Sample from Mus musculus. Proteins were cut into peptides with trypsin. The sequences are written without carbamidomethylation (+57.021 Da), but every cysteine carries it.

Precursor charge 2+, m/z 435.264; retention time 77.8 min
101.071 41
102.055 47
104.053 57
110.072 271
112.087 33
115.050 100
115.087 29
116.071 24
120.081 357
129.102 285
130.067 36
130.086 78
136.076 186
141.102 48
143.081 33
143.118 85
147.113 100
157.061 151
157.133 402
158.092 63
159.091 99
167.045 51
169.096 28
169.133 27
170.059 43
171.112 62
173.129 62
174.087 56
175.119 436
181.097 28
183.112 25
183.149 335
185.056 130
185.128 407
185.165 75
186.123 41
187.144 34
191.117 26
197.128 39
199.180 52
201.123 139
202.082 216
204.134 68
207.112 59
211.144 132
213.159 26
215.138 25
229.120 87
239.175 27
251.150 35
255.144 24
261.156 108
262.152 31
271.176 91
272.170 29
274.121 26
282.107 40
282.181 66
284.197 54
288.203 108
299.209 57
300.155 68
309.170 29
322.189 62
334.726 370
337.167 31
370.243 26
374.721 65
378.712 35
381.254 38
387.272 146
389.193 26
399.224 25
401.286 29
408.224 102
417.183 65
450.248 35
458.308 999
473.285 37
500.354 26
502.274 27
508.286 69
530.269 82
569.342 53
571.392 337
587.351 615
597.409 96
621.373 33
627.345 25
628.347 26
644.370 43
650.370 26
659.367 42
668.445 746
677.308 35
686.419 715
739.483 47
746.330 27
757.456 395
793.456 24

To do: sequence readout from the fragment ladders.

Precursor: m/z 435.264; charge: 2+; neutral mass: 868.513 Da.

The y ions, taken from the C-terminus, build up from water plus a proton (19.018):
y1 175.119: +156.101 = R
y2 288.203: +113.084 = L/I
y3 387.272: +99.069 = V
y4 458.308: +71.036 = A
y5 571.392: +113.084 = L/I
y6 668.445: +97.053 = P
From the end of the y ladder to the whole peptide (MH+): 201.08 = a gap (could be N + S, in either order)

These singly charged ions give only part of the sequence: [201.08]PLAVLR. Mass does not tell L from I, so L stands for either.

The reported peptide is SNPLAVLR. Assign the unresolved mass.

201.08: SN, 201.075 by calculation
Its calculated mass is 868.513 Da, and the precursor gives 868.513.

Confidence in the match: 99%
Identified fragments:
- imm(R-NH3), 112.087
- y1-NH3, 158.092
- a2, 174.087
- y1, 175.119
- b2-NH3, 185.056
- b2, 202.082
- y2-NH3, 271.176
- b3-NH3, 282.107
- internal PLA, 282.181
- internal LAV, 284.197
- y2, 288.203
- y6^2, 334.726
- y3-NH3, 370.243
- y3, 387.272
- y4, 458.308
- y5, 571.392
- y6, 668.445